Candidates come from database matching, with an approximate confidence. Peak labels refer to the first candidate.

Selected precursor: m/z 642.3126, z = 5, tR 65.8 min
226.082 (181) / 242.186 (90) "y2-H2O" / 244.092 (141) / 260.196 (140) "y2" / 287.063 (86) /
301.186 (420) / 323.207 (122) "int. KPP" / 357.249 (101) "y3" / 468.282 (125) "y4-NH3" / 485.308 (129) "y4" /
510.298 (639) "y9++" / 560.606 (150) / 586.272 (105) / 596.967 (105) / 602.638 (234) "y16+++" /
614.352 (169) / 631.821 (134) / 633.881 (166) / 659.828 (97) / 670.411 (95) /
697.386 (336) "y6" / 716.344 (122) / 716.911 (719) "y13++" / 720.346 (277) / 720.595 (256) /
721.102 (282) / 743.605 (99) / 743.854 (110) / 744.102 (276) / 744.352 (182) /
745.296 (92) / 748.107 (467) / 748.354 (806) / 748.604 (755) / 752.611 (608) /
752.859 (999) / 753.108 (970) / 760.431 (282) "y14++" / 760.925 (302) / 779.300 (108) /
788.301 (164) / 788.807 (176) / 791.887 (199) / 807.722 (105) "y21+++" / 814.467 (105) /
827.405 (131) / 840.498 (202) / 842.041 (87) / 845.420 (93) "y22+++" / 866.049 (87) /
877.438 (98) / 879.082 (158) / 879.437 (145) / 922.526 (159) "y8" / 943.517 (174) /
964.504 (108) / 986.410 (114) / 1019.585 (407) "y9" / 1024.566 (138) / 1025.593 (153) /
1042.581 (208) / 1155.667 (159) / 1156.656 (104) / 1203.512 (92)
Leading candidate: SLENETLNKEEDC(+45.99)HSPTSKPPKPDQPLK
Conf.: fairly confident
Other possibilities: none found
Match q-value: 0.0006
Species: Homo sapiens
Precursor neutral mass: 3206.527 Da
Order not fixed by the main ion series: S1-T6, N8-D12, C13-H14, P16-K19, P21-K22, P23-D24, L27-K28

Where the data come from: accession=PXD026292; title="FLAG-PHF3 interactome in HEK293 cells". Sampled organism(s): Homo sapiens. Recorded for this sample: strain: HEK293T; material: cells (anti-FLAG immunoprecipitate); time: 48 h after transfection; extract: glycine eluate, trypsin digest. Protease for the digest: trypsin. For these measurements the instrument was Q Exactive and fragmentation was done by HCD.